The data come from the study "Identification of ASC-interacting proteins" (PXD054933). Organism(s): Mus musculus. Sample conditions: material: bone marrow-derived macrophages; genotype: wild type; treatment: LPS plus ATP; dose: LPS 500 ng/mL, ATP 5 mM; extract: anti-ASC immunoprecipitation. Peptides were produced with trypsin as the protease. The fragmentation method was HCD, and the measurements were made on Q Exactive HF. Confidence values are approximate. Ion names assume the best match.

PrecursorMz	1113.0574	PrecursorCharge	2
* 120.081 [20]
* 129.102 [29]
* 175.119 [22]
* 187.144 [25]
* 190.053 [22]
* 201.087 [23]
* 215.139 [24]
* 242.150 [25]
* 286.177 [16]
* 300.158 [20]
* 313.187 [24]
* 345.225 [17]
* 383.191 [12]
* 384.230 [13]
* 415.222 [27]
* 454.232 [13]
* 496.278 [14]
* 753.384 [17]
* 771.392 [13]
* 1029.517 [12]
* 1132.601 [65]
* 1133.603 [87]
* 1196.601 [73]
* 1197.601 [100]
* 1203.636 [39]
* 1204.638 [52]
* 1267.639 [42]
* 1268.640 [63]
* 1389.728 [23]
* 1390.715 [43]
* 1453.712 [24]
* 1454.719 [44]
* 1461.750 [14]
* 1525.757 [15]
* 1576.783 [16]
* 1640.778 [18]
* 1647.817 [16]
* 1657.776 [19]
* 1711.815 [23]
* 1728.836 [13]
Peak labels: 120.081 immonium F; 175.119 y1; 242.150 b2; 313.187 b3; 384.230 b4; 1657.776 y13
Candidates:
  LQAALASTQQFQQMFDELR - 0.90
Mods: none | Calculated mass: 2224.0947 Da | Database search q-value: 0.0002 | From protein: Microtubule-actin cross-linking factor 1, isoforms 1/2/3/4 (Macf1, Q9QXZ0) | Protein positions: 4752-4770 | Species: Mus musculus | Precursor neutral mass: 2224.100 Da